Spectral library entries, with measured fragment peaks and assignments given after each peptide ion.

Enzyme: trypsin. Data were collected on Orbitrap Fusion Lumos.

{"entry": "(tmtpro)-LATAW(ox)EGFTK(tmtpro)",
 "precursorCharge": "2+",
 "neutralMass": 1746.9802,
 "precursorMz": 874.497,
 "mass_to_charge": [226.814,226.830,226.938,230.170,245.277,249.581,267.067,305.214,386.714,388.288,390.303,414.169,418.298,451.319,477.081,489.335,546.359,552.366,554.949,590.382,603.421,617.389,643.409,661.421,699.442,745.401,756.456,803.483,852.489,856.517,863.490,865.490,885.499,992.537,1049.558,1069.564,1087.557,1156.124,1158.613,1168.633,1196.625,1259.662,1330.699,1518.828,1574.877,1575.855,1586.844,1588.863,1590.853,1592.870],
 "i": [0.77,0.83,0.10,0.34,0.10,0.13,0.11,0.36,0.12,0.17,0.33,0.10,0.79,0.74,0.13,0.88,0.12,0.51,0.10,0.65,0.23,0.16,0.19,0.83,0.19,0.13,0.60,0.11,0.11,0.35,0.24,0.46,0.26,0.37,0.16,1.00,0.18,0.14,0.23,0.14,0.15,0.24,0.30,0.12,0.17,0.14,0.24,0.29,0.52,0.98],
 "ann": ["","","","","","","","whole tag","","","a1","","b1","y1","","b2","","y2","","b3","","","b4-18","b4","y3","","y4","","","","b5","precursor-18^2","y5","b6","b7","y6-18","","","y7","a8","b8","y8","y9","","","","","","",""]}
Confidence: 0.90

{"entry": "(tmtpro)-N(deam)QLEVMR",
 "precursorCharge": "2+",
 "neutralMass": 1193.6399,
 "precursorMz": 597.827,
 "mass_to_charge": [175.119,226.813,226.830,230.170,232.176,233.187,289.132,305.215,306.158,323.224,376.289,388.201,388.290,395.716,404.284,405.227,406.262,419.259,420.241,434.256,447.269,451.321,483.320,508.343,518.307,548.299,555.862,569.325,570.330,642.385,647.351,661.384,675.454,677.449,681.387,694.414,698.417,744.453,757.400,758.388,762.430,775.412,780.466,790.424,806.980,815.490,818.493,844.430,889.493,890.436,932.556,947.464,949.578,951.576,955.514,965.484,1022.505,1033.511,1035.510,1037.520,1039.528,1068.523,1122.635,1228.681],
 "i": [0.20,0.15,0.17,0.10,0.08,0.07,0.07,0.12,0.04,0.11,0.05,0.04,0.04,0.03,0.11,0.16,0.04,0.03,0.32,0.22,0.19,0.08,0.07,0.13,0.14,0.13,0.05,0.05,0.08,0.04,0.05,0.09,0.03,0.03,0.05,0.04,0.07,0.03,0.13,0.09,0.03,1.00,0.04,0.22,0.05,0.24,0.16,0.05,0.09,0.09,0.04,0.03,0.03,0.03,0.05,0.06,0.11,0.29,0.29,0.42,0.74,0.05,0.03,0.04],
 "ann": ["y1","","","","","","y2-17","whole tag","y2","","","y3-17","","","","y3","","","b1","","","","","","","b2","","","","","y5","b3","","","","","","","y6-18","y6-17","a4","y6","","b4","","","","","b5","","","","","","","","","","","","","","",""]}
Confidence: 0.99

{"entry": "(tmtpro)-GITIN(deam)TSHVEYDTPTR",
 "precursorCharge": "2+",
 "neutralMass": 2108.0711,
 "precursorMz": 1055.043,
 "mass_to_charge": [175.119,226.822,230.170,232.177,305.213,356.193,362.236,373.220,430.240,447.325,457.239,474.266,475.276,475.316,477.043,532.337,576.368,577.721,661.457,671.441,679.872,689.450,707.471,745.333,745.409,752.354,804.478,818.910,832.336,869.432,881.398,905.529,947.375,980.461,1024.529,1033.532,1046.539,1129.622,1130.615,1155.793,1205.552,1261.575,1262.581,1305.607,1306.606,1374.635,1376.606,1377.591,1403.625,1420.631,1421.636,1534.728,1635.783,1732.083,1748.851,1805.886,1880.927,1910.934,1937.934,1947.934,1948.943,1950.940,1953.963,1954.961],
 "i": [0.08,1.00,0.09,0.06,0.08,0.08,0.22,0.15,0.16,0.11,0.06,0.95,0.30,0.34,0.06,0.06,0.33,0.05,0.06,0.07,0.10,0.24,0.08,0.06,0.06,0.17,0.49,0.07,0.05,0.05,0.12,0.10,0.07,0.05,0.05,0.16,0.33,0.05,0.08,0.06,0.05,0.08,0.09,0.67,0.91,0.07,0.05,0.05,0.07,0.29,0.57,0.11,0.25,0.05,0.08,0.05,0.07,0.07,0.10,0.07,0.18,0.24,0.13,0.68],
 "ann": ["y1","","","","whole tag","y3-17","b1","y3","","a2","y4-17","y4","","b2","","","b3","","a4","b4-18","","b4","","","","y6","b5","","","","y7","b6","","y8","","","precursor-17^2","b8","","","","","","y11","y11 isotope","","","","","y12","","","","","","","","","","","","","",""]}
Confidence: 0.99

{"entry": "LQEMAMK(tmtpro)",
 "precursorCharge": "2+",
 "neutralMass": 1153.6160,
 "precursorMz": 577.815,
 "mass_to_charge": [214.155,225.123,226.822,230.169,233.095,240.097,241.082,242.149,258.108,261.090,305.214,314.117,332.127,354.165,356.069,371.192,372.121,376.251,388.287,389.148,409.207,442.175,442.229,443.159,447.289,450.318,451.319,460.185,465.300,512.267,560.372,573.268,582.359,653.396,677.373,745.497,784.437,895.466,913.479,913.589,974.476,993.486,997.483,1006.505,1024.510,1060.977,1133.635],
 "i": [0.06,0.26,0.21,0.09,0.06,0.09,0.06,0.70,0.16,0.06,0.14,0.06,0.05,0.07,0.07,0.47,0.20,0.22,0.07,0.08,0.03,0.05,0.02,0.06,0.12,0.03,1.00,0.02,0.06,0.11,0.03,0.03,0.91,0.86,0.02,0.02,0.40,0.10,0.50,0.03,0.01,0.02,0.07,0.02,0.08,0.01,0.01],
 "ann": ["a2","b2-17","","","EM-28 internal","QE-18 internal","","b2","QE internal","EM internal","whole tag","EMA-18 internal","EMA internal","b3-17","","b3","","","","QEM internal","","","","","","","y1","QEMA internal","","y6-18^2","","b5","y2","y3","","","y4","y5-18","y5","","","","","","y6-17","",""]}
Confidence: 0.99

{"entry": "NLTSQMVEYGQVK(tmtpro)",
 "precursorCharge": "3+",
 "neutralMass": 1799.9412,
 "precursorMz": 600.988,
 "mass_to_charge": [110.071,136.076,200.139,216.098,221.092,226.827,228.134,230.170,247.108,265.118,275.104,299.135,305.214,311.171,317.145,323.225,329.182,330.722,347.138,349.150,360.159,388.288,418.299,440.213,446.206,448.187,450.317,451.320,461.306,470.207,509.234,526.264,544.274,547.255,549.385,550.389,598.373,599.315,623.245,640.277,641.359,657.303,658.280,661.421,675.313,676.307,676.413,678.448,718.443,735.469,743.950,756.370,757.356,757.949,774.375,824.035,868.394,881.533,885.415,886.405,898.531,903.424,1027.574,1126.641],
 "i": [0.09,0.30,0.19,0.05,0.04,0.09,0.09,0.06,0.03,0.03,0.04,0.04,0.07,0.02,0.06,0.09,0.05,0.07,0.05,0.06,0.02,0.06,0.01,0.02,0.02,0.05,0.06,1.00,0.02,0.01,0.01,0.04,0.05,0.02,0.03,0.44,0.02,0.02,0.02,0.02,0.02,0.02,0.04,0.06,0.10,0.02,0.05,0.05,0.08,0.17,0.03,0.02,0.03,0.05,0.03,0.02,0.01,0.02,0.03,0.03,0.06,0.04,0.03,0.02],
 "ann": ["","imm. Y","a2","SQ internal","YG internal","","b2","","","","","TSQ-18 internal","whole tag","b3-18","TSQ internal","","b3","","SQM internal","YGQ internal","MVE internal","","","","SQMV internal","TSQM internal","","y1","","","","b5-18","b5","","","y2","","","","","","b6-18","b6-17","y3-17","b6","","","y3","y4-17","y4","","b7-18","b7-17","","b7","","","","b8-18","b8-17","y5","b8","y6","y7"]}
Confidence: 0.99